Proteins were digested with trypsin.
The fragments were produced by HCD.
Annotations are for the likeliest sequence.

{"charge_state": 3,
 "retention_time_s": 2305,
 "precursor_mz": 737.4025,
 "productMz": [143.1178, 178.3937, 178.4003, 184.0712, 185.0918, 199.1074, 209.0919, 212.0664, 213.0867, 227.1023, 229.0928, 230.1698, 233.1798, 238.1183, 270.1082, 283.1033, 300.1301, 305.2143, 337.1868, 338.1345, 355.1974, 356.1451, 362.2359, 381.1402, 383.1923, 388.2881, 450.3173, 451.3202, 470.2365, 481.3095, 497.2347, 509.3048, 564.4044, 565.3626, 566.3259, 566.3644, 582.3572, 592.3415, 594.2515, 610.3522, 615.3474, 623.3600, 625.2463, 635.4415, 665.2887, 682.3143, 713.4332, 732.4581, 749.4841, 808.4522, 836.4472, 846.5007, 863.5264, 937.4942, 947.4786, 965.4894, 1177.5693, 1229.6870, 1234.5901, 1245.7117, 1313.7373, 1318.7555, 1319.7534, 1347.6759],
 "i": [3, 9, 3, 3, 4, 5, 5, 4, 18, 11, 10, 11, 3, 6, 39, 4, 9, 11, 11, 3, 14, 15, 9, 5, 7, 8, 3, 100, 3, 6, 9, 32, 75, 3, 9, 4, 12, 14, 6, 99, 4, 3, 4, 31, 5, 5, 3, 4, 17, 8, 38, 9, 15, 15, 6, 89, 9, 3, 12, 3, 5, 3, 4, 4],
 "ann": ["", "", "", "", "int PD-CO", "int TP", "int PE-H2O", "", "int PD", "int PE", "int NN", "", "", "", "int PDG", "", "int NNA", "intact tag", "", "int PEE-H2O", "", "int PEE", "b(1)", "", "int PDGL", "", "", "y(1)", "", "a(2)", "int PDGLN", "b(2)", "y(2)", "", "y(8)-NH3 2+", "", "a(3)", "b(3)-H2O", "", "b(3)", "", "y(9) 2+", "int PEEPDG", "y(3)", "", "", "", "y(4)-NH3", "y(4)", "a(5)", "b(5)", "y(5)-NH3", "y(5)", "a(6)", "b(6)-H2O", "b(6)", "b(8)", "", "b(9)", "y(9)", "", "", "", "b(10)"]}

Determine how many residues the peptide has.
Length: 15 residues.

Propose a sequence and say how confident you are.
1. (tmtpro)-GFTPEEPDGLNNALK(tmtpro): 99%